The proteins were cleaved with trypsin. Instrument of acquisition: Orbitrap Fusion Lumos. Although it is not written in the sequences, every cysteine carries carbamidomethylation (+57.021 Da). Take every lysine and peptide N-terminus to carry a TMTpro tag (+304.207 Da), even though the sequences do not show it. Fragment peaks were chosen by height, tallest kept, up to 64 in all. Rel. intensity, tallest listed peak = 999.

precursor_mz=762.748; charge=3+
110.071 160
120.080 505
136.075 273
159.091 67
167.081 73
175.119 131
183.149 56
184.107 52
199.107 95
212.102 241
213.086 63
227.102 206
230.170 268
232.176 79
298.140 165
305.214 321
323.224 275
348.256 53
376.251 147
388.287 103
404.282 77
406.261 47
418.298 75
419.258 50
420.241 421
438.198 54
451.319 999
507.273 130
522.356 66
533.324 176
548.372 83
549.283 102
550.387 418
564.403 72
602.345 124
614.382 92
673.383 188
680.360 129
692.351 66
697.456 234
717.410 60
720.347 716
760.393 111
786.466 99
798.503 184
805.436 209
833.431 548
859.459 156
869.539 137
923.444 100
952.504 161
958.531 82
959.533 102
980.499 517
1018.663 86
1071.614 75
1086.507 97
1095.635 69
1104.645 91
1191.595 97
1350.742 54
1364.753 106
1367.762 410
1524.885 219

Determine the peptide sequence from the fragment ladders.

The neutral mass of the precursor (m/z 762.748, 3+) is 2285.222 Da.

y series, reading in from the C-terminus, initial value water plus a proton (19.018):
y1 451.319: +432.301 = K(+304.21)
y2 550.387: +99.068 = V
y3 697.456: +147.069 = F
y4 798.503: +101.047 = T
y5 869.539: +71.036 = A
y7 1095.635: +226.096 = a gap that may be E + P (this step gives no order)
Last y ion to whole peptide (MH+): 1190.59 = a gap (residues unknown)

Take a proton (1.007) as the start and read the b series from the N-terminus:
b1 420.241: +419.234 = perhaps D, after taking off the terminal +304.21
b2 549.283: +129.042 = E
b4 720.347: +171.064 = a gap that may be G + N (this step gives no order)
b5 833.431: +113.084 = L/I
b6 980.499: +147.068 = F
b8 1191.595: +211.096 = a gap that may be N + P (this step gives no order)

Together the steps give [419.234 Da]E[171.064 Da]LF[211.096 Da][226.096 Da]ATFVK, with each open stretch written as its mass. Each L may be isoleucine.

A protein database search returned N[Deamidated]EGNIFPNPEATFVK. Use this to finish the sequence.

419.234: [TMTpro]-N[Deamidated], 419.234 by calculation
171.064: GN, 171.064 by calculation
211.096: PN, 211.096 by calculation
226.096: PE, 226.095 by calculation
The peptide's calculated mass is 2285.219 Da.

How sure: 0.98
Fragment matches:
  120.080 immonium F
  184.107 int(PN-CO)
  199.107 int(PE-CO)
  212.102 int(PN)
  227.102 int(PE)
  298.140 int(PEA)
  305.214 cleaved tag
  420.241 b1
  438.198 int(PNPE)
  451.319 y1
  549.283 b2
  550.387 y2
  692.351 a4
  697.456 y3
  720.347 b4
  798.503 y4
  805.436 a5
  833.431 b5
  869.539 y5
  952.504 a6
  980.499 b6
  1095.635 y7
  1191.595 b8